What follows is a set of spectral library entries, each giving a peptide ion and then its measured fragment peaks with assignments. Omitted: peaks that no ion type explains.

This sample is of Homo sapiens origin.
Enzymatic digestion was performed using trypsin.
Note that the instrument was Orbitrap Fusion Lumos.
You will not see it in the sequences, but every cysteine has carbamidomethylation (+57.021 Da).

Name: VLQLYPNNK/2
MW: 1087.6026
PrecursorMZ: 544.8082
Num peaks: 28
101.071 212 Imm-Q
129.103 69 y1-H2O
130.087 18 y1-NH3
136.076 209 Imm-Y
147.113 44 y1
185.165 639 a2
212.103 42 PN internal
213.160 325 b2
214.156 82 LQ-CO internal
242.150 209 LQ internal
244.132 17 y2-NH3
261.157 97 y2
277.155 21 LY internal
318.163 33 y5 2+
326.146 41 PNN internal
341.219 282 b3
355.234 46 LQL internal
358.174 25 y3-NH3
375.201 75 y3
438.736 22 y7 2+
455.227 136 y4-NH3
472.252 999 y4
489.211 18 YPNN internal
635.316 416 y5
748.400 356 y6
859.434 267 y7-NH3
876.458 270 y7
989.542 44 y8
Probability: 99%